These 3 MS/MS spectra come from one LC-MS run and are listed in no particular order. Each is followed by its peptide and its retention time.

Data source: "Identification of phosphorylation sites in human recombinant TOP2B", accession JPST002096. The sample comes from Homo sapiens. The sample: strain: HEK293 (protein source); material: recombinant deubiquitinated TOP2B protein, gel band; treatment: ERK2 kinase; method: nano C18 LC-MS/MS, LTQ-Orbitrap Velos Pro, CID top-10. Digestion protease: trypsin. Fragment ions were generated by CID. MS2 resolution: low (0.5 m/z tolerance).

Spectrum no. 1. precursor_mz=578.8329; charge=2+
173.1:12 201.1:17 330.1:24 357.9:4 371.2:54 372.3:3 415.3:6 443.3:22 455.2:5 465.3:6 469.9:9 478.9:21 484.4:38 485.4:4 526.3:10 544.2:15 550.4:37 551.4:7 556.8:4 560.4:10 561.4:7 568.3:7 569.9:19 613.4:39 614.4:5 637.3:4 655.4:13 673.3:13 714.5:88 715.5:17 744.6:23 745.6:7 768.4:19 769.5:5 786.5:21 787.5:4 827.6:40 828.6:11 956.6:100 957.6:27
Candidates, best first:
* TVEITELPVR, high, 99%
Fragment assignments: y_8 = 956.6, y_6 = 714.5, y_3 = 371.2, y_7 = 827.6, y_5 = 613.4, y_4 = 484.4, y_8 isotope = 957.6, b_3 = 330.1, b_4 = 443.3, y_8++ = 478.9, b_7 = 786.5, b_7-H2O = 768.4, precursor-H2O++ = 569.9, y_6 isotope = 715.5, b_2 = 201.1, b_5 = 544.2, b_6-H2O = 655.4, b_6 = 673.3, a_2 = 173.1, y_7 isotope = 828.6, b_5-H2O = 526.3, y_8-H2O++ = 469.9, a_4 = 415.3, y_5 isotope = 614.4, b_7-H2O isotope = 769.5, y_4 isotope = 485.4, b_7 isotope = 787.5, y_6++ = 357.9, y_3 isotope = 372.3
Retention time: 38.1 min

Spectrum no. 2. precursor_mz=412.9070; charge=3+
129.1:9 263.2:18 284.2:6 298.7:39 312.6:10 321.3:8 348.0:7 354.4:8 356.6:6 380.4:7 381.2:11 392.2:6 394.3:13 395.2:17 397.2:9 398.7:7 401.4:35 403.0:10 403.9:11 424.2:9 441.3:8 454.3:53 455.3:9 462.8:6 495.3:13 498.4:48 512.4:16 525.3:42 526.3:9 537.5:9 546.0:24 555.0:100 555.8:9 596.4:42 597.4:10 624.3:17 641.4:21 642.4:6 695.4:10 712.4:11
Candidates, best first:
* KLAQAEAAGLHK, high, 99%
Fragment assignments: y_11++ = 555.0, y_4 = 454.3, y_10++ = 498.4, y_5 = 525.3, y_6 = 596.4, y_6++ = 298.7, b_11++ or y_11-H2O++ = 546.0, b_6 = 641.4, y_5++ = 263.2, b_6-NH3 = 624.3, b_5 = 512.4, b_5-NH3 = 495.3, b_7 = 712.4, y_6 isotope = 597.4, b_7-NH3 = 695.4, y_4 isotope = 455.3, y_5 isotope = 526.3, y_1-H2O = 129.1, y_3 = 397.2, b_4-NH3 = 424.2, y_7-H2O++ = 354.4, b_6++ = 321.3, b_4 = 441.3, y_3-NH3 = 380.4, y_8++ = 398.7, b_6 isotope = 642.4, b_7++ = 356.6, y_9++ = 462.8, y_2 = 284.2, b_8++ = 392.2
Retention time: 18.9 min

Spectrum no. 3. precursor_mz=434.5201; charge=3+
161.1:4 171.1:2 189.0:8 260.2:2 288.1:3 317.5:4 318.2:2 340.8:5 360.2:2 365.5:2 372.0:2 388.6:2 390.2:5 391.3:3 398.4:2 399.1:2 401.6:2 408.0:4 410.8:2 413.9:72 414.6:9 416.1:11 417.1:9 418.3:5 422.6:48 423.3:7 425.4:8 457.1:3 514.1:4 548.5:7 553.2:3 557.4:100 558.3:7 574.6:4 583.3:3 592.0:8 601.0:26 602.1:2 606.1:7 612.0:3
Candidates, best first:
* TSSNYDDDEKK, high, 99%
Fragment assignments: y_9++ = 557.4, y_10++ = 601.0, b_2 = 189.0, b_4 = 390.2, a_2 = 161.1, b_5 = 553.2
Retention time: 14.4 min